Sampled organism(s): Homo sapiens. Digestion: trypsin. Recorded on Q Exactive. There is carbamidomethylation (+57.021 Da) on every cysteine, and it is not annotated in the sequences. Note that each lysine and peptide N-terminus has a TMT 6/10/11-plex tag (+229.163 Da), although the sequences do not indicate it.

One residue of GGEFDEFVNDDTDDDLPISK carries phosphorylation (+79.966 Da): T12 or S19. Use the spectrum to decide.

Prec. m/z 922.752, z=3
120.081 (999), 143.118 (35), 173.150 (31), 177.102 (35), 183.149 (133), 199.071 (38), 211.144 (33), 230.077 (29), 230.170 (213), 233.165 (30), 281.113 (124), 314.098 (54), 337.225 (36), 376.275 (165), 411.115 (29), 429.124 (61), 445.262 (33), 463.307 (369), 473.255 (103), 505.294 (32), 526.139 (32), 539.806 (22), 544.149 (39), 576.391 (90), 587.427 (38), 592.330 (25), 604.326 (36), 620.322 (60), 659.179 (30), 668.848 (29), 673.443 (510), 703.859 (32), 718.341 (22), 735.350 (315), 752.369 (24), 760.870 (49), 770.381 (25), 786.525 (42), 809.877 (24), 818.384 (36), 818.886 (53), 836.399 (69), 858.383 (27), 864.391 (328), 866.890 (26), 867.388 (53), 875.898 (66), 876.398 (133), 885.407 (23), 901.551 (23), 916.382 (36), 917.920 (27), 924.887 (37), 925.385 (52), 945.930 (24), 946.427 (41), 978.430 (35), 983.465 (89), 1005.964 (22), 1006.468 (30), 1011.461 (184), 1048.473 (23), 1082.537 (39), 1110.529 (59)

The peptide is GGEFDEFVNDDT(ph)DDDLPISK; the site is T12. Localization to T12 is in line with y2 at 463.307, y3 at 576.391 and y4 at 673.443; localization to S19 is not.

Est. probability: 0.99
Fragment ions:
376.275  y1
463.307  y2
576.391  y3
673.443  y4
337.225  y4++
786.525  y5
901.551  y6
473.255  b3
620.322  b4
735.350  b5
864.391  b6
1011.461  b7
1110.529  b8
445.262  a3
592.330  a4
836.399  a6
983.465  a7
1082.537  a8
183.149  LP-CO internal
211.144  LP internal
230.077  ND internal
120.081  imm. F
230.170  cleaved tag